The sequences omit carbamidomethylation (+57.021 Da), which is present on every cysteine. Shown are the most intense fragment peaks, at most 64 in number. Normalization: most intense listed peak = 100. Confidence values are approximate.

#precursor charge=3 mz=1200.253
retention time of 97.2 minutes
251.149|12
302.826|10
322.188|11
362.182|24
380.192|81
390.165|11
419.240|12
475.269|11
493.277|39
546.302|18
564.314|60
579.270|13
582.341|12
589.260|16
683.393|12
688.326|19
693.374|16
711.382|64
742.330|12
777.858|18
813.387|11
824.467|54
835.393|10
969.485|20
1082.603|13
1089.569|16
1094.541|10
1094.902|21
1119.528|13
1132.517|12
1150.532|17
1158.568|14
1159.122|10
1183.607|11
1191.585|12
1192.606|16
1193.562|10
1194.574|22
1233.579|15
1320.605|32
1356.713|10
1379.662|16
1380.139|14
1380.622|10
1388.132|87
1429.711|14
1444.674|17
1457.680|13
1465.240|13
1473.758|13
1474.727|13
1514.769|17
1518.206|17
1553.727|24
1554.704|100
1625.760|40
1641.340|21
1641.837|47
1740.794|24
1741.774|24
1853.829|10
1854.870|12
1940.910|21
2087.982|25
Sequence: EIHLAFLPYEAQVFSLDAPHSTYNLYCPFR
Certainty: confident, 99%
Could also be: n/a
Molecular formula: C169H240N40O46S; Intensity explained: 73%; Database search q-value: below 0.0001; Organism: Mus musculus; Measured neutral mass: 3597.737 Da; Stretches of unproven order: E1-H3, P8-E10, A11-V13, Y23-L25, F29-R30
Labelled peaks:
251.149|12 <IH internal>
302.826|10 <unknown>
322.188|11 <y2+>
362.182|24 <b3-H2O+>
380.192|81 <b3+>
390.165|11 <PYE internal>
419.240|12 <y3+>
475.269|11 <b4-H2O+>
493.277|39 <b4+>
546.302|18 <b5-H2O+>
564.314|60 <b5+>
579.270|13 <y4+>
582.341|12 <unknown>
589.260|16 <PYEAQ internal>
683.393|12 <unknown>
688.326|19 <PYEAQV internal>
693.374|16 <b6-H2O+>
711.382|64 <b6+>
742.330|12 <y5+>
777.858|18 <y12++>
813.387|11 <y13++>
824.467|54 <b7+>
835.393|10 <unknown>
969.485|20 <unknown>
1082.603|13 <unknown>
1089.569|16 <unknown>
1094.541|10 <unknown>
1094.902|21 <unknown>
1119.528|13 <unknown>
1132.517|12 <y8+>
1150.532|17 <unknown>
1158.568|14 <unknown>
1159.122|10 <unknown>
1183.607|11 <b21++>
1191.585|12 <unknown>
1192.606|16 <unknown>
1193.562|10 <y20++>
1194.574|22 <precursor-NH3+++>
1233.579|15 <y9+>
1320.605|32 <y10+>
1356.713|10 <unknown>
1379.662|16 <unknown>
1380.139|14 <unknown>
1380.622|10 <unknown>
1388.132|87 <y23++>
1429.711|14 <unknown>
1444.674|17 <y24++>
1457.680|13 <y11+>
1465.240|13 <unknown>
1473.758|13 <unknown>
1474.727|13 <unknown>
1514.769|17 <unknown>
1518.206|17 <y25++>
1553.727|24 <y26++>
1554.704|100 <y12+>
1625.760|40 <y13+>
1641.340|21 <unknown>
1641.837|47 <b14-NH3+>
1740.794|24 <y14+>
1741.774|24 <unknown>
1853.829|10 <y15+>
1854.870|12 <unknown>
1940.910|21 <y16+>
2087.982|25 <y17+>

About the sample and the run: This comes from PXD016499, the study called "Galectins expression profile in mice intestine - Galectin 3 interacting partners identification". In terms of species, the sample is from Mus musculus. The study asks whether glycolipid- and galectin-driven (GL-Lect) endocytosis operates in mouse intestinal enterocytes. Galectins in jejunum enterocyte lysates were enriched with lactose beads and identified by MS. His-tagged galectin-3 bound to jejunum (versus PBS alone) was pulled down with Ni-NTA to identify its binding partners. The digesting enzyme was trypsin. Peptide fragmentation: HCD.